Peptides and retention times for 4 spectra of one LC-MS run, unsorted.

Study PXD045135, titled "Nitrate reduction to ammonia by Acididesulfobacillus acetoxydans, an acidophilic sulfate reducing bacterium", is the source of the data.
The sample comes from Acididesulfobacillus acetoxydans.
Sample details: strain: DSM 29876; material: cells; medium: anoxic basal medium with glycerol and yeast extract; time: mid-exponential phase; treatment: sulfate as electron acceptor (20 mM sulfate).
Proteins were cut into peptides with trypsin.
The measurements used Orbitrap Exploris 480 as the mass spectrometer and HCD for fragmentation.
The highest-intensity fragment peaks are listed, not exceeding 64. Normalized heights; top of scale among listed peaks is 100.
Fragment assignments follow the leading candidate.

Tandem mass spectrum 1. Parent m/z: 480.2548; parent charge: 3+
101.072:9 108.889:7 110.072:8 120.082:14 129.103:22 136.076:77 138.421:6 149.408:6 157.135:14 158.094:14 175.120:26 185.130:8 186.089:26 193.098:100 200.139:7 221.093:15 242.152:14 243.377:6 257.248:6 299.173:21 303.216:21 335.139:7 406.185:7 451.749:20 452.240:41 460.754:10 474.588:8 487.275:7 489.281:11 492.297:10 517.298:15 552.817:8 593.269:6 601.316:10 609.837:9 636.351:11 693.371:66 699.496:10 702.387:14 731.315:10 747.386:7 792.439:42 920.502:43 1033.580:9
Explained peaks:
101.072  Imm-Q
120.082  Imm-F
136.076  Imm-Y
157.135  internal AI-CO
158.094  y1-NH3
175.120  y1
185.130  internal AI
186.089  internal NA
193.098  a2
221.093  b2
242.152  internal IQ
299.173  internal NAI
303.216  y2
335.139  b3
451.749  y8-H2O 2+
452.240  y8-NH3 2+
460.754  y8 2+
489.281  y4
517.298  y9 2+
552.817  y10 2+
609.837  y11 2+
636.351  y5
693.371  y6
792.439  y7
920.502  y8
1033.580  y9
Peptide: GYNAIQVGFGEKR - very strong
RT (min): 21.7

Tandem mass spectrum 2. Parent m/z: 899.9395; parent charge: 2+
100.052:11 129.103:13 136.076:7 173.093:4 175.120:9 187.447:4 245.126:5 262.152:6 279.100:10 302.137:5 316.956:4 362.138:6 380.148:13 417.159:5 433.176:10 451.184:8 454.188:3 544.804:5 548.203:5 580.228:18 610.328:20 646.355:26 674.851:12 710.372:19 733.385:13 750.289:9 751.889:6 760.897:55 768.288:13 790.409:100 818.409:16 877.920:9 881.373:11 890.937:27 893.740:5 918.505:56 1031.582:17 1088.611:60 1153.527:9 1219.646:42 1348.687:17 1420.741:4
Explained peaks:
136.076  Imm-Y
173.093  internal TA
175.120  y1
245.126  y2-NH3
262.152  y2
279.100  b2
302.137  internal TAE
362.138  b3-H2O
380.148  b3
433.176  b4-H2O
451.184  b4
544.804  y11 2+
580.228  b5
610.328  y12 2+
646.355  y6
674.851  y13 2+
710.372  y14 2+
733.385  y7
750.289  b7-H2O
751.889  y15-H2O 2+
760.897  y15 2+
768.288  b7
790.409  y8
818.409  y16 2+
881.373  b8
890.937  p-H2O 2+
918.505  y9
1031.582  y10
1088.611  y11
1153.527  b11
1219.646  y12
1348.687  y13
Peptide: YDTAEMGLKGSPTSVSR - very strong
RT (min): 23.5

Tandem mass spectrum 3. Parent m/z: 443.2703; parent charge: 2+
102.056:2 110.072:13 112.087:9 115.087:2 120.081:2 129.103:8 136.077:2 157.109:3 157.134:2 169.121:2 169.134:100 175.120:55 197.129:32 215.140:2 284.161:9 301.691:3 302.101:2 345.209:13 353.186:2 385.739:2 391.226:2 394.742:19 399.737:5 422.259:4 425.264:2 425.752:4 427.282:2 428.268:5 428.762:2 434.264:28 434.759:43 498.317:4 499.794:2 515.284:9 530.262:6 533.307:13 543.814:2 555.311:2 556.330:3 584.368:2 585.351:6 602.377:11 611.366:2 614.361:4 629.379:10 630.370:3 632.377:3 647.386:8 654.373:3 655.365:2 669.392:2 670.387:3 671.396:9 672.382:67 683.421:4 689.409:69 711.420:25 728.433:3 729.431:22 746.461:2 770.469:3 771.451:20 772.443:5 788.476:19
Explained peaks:
112.087  Imm-R-NH3
157.109  y1-H2O
169.134  a2
175.120  y1
197.129  b2
284.161  b3
301.691  y5 2+
345.209  y6 2+
353.186  b4-H2O
385.739  y7-H2O 2+
394.742  y7 2+
427.282  y3-NH3
434.264  p-H2O 2+
434.759  p-NH3 2+
498.317  y4-NH3
555.311  b6
584.368  y5-H2O
585.351  y5-NH3
602.377  y5
671.396  y6-H2O
672.382  y6-NH3
683.421  a7
689.409  y6
711.420  b7
770.469  y7-H2O
771.451  y7-NH3
788.476  y7
Peptide: PVSSALRR - very strong
RT (min): 11.5

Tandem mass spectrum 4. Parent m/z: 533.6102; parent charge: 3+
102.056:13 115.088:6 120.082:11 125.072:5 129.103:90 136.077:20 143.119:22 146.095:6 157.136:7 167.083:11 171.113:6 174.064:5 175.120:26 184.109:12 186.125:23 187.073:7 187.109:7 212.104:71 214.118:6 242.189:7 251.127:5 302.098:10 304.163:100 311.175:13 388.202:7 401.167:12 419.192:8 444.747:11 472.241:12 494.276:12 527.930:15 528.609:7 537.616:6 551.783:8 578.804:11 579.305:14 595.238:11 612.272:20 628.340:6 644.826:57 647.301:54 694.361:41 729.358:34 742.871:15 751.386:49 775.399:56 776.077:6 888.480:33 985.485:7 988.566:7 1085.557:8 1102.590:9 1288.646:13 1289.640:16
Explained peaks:
102.056  Imm-E
175.120  y1
184.109  a2
186.125  internal NV-CO
187.073  internal GE
212.104  b2
214.118  internal NV
242.189  internal LK
302.098  internal GED
304.163  y2
311.175  b3
388.202  y6 2+
401.167  internal VGED
419.192  y3
444.747  y7 2+
472.241  internal KDLD
494.276  y8 2+
527.930  p-NH3 3+
595.238  b6-NH3
612.272  b6
644.826  y11 2+
647.301  y5
694.361  y12 2+
742.871  y13-NH3 2+
751.386  y13 2+
775.399  y6
888.480  y7
1085.557  y9-NH3
1102.590  y9
1288.646  y11
1289.640  y11 M+1
Peptide: PNVGEDVLKDLDER - very strong
RT (min): 36.1